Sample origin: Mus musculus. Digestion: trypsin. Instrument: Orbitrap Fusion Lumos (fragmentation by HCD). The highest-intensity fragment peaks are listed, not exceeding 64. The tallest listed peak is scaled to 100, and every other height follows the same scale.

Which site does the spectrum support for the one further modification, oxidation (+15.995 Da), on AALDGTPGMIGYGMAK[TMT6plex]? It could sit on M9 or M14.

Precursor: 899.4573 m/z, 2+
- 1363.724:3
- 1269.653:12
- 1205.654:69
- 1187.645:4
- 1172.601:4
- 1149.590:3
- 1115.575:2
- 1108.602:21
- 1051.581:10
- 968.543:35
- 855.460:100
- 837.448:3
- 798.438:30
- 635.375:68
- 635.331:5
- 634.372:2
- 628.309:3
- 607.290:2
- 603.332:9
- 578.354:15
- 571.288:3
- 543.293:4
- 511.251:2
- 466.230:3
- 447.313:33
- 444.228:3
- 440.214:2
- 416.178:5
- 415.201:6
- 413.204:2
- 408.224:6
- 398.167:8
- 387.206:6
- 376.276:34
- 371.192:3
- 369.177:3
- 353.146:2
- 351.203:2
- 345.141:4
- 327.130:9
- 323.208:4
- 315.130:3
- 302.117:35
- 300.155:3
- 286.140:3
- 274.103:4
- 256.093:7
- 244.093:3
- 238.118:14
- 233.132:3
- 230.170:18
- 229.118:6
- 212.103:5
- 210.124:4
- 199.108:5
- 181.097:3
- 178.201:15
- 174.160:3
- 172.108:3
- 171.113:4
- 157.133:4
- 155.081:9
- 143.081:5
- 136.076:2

Evidence: y4 at 635.375, y6 at 855.460 and y7 at 968.543. Fits M9. Does not fit M14. With the modification at M9, the peptide reads AALDGTPGM[Oxidation]IGYGMAK[TMT6plex].

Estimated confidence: almost certain
Assigned peaks:
- 136.076: immonium Y
- 143.081: b2
- 155.081: int(PG)
- 171.113: int(IG)
- 181.097: int(TP-H2O)
- 199.108: int(TP)
- 229.118: int(LD)
- 230.170: tag ion
- 256.093: int(DGT-H2O)
- 274.103: int(DGT)
- 286.140: int(LDG)
- 300.155: int(ALD)
- 302.117: int(PGM[Oxidation])
- 371.192: b4
- 376.276: y1
- 415.201: int(PGM[Oxidation]I)
- 447.313: y2
- 511.251: b6-H2O
- 578.354: y3
- 603.332: y10-CH4SO++
- 635.331: y10++
- 635.375: y4
- 798.438: y5
- 855.460: y6
- 968.543: y7
- 1051.581: y8-CH4SO
- 1108.602: y9-CH4SO
- 1115.575: y8
- 1172.601: y9
- 1205.654: y10-CH4SO
- 1269.653: y10
- 1363.724: y12-CH4SO